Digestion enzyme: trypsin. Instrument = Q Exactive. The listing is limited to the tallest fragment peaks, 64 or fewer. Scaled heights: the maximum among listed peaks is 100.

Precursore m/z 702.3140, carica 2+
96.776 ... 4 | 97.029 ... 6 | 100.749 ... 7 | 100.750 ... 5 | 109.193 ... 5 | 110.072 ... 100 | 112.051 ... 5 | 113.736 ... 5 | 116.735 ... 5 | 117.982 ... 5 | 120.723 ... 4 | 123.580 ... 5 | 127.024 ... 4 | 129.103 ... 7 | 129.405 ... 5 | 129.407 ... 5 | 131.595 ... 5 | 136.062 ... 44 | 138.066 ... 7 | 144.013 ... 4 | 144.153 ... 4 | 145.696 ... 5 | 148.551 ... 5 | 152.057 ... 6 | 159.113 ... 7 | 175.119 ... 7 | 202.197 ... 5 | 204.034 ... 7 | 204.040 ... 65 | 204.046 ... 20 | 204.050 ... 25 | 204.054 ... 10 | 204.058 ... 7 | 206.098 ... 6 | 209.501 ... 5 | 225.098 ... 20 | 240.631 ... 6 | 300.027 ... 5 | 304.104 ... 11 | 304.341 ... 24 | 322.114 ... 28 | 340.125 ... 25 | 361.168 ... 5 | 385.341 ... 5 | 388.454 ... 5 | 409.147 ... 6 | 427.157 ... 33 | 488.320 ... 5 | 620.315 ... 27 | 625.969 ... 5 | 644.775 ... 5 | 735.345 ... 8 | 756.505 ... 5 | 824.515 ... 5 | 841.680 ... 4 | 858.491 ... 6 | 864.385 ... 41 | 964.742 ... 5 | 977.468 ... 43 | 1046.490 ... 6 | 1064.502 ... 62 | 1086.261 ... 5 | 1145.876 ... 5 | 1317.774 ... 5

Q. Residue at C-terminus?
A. Arginine, written R.

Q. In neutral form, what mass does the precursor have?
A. 1402.613 Da. Working: subtract the proton mass 1.00728 from the m/z, then multiply by 2.

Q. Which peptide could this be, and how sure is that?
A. DSHSIEDYQGPR (secure, 99%)

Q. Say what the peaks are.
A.
175.119: y1
620.315: y5
735.345: y6
864.385: y7
977.468: y8
1064.502: y9
340.125: b3
427.157: b4
1046.490: y9-H2O
322.114: b3-H2O
409.147: b4-H2O
225.098: SH internal
110.072: immonium H